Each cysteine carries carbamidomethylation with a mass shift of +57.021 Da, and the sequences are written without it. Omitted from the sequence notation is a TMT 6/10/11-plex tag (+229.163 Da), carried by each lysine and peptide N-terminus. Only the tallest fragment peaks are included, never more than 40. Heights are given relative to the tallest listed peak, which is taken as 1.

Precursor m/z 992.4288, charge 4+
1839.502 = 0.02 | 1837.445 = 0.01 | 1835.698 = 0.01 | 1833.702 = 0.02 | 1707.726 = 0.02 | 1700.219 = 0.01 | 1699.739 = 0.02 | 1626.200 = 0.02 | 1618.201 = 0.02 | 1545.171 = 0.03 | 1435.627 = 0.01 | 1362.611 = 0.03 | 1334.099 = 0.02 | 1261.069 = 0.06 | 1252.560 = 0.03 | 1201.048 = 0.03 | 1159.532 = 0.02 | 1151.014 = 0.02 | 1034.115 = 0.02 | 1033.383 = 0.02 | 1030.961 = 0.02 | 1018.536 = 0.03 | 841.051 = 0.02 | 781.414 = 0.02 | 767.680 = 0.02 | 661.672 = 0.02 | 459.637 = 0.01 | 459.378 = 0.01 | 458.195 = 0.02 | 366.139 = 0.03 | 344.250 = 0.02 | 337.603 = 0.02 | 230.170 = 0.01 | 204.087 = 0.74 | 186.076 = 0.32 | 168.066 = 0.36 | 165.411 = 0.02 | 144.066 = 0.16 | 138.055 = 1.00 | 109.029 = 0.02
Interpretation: not identified

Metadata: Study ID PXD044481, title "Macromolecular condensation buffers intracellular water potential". Organism of origin: Mus musculus. The sample was digested using trypsin. How were the spectra acquired? On Q Exactive, using HCD.